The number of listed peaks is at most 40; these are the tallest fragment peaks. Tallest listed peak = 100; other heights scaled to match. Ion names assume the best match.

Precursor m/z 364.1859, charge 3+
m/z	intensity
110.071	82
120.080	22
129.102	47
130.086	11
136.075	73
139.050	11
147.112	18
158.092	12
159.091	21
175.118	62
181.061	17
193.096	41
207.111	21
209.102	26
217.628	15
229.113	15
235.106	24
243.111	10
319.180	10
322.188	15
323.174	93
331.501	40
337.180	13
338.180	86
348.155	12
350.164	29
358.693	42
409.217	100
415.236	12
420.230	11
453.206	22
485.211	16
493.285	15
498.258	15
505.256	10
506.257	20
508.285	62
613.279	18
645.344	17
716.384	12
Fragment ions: 175.118 [y1 +R], 338.180 [y2 +Y], 409.217 [y3 +A], 508.285 [y4 +V], 645.344 [y5 +H], 323.174 [y5 2+], 716.384 [y6 +A], 358.693 [y6 2+], 415.236 [y7 2+ +L], 158.092 [y1-NH3], 207.111 [internal AY-CO], 209.102 [internal AH], 235.106 [internal AY], 322.188 [internal LAH], 110.071 [imm H], 136.075 [imm Y]
Assignment: NM(+15.99)LAHVAYR (confidence 0.99)
Precursor mass error: -2.8 ppm
Intensity explained: 62%
Bonds covered: 7 of 8
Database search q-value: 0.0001
Measured neutral mass: 1089.536 Da
Residues whose order the peaks leave open: N1-M2

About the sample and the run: Digestion: trypsin. Fragmentation: HCD; instrument: Orbitrap Exploris 480.